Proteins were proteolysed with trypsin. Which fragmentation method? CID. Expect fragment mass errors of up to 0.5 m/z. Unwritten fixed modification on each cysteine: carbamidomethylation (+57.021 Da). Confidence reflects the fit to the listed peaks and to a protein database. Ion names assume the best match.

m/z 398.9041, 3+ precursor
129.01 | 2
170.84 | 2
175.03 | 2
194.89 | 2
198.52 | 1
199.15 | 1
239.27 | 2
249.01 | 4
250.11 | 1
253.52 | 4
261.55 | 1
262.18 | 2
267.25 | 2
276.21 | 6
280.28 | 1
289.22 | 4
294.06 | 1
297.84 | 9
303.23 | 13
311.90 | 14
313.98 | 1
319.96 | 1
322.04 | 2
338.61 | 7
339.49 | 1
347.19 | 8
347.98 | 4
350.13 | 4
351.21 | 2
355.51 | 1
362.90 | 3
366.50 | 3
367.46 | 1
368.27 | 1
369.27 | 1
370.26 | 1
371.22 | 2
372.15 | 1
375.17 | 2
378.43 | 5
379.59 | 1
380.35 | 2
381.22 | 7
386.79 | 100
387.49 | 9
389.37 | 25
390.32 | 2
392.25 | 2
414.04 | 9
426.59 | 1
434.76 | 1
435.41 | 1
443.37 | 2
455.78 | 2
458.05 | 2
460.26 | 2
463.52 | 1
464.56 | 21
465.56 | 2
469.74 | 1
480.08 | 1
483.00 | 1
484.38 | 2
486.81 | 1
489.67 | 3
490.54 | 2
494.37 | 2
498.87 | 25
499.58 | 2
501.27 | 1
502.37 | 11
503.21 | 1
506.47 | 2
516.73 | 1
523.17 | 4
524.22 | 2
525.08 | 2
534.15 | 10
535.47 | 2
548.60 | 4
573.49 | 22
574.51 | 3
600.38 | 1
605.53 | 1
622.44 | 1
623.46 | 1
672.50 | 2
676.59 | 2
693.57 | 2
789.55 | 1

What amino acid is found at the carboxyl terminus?
Arginine (R)

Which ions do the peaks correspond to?
175.03 (y1); 276.21 (y2); 389.37 (y3); 502.37 (y4); 573.49 (y5); 672.50 (y6); 534.15 (y10(2+)); 523.17 (b5); 262.18 (b5(2+)); 311.90 (b6(2+)); 693.57 (b7); 347.19 (b7(2+)); 460.26 (b9(2+)); 484.38 (y4-18); 390.32 (y3+i); 503.21 (y4+i); 574.51 (y5+i)

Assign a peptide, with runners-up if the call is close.
1) KAGHEVAILTR (prob. 99%)

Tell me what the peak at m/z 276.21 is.
Ion: y2. m/z: 276.21. Corresponds to the last 2 residues (TR), charge 1+.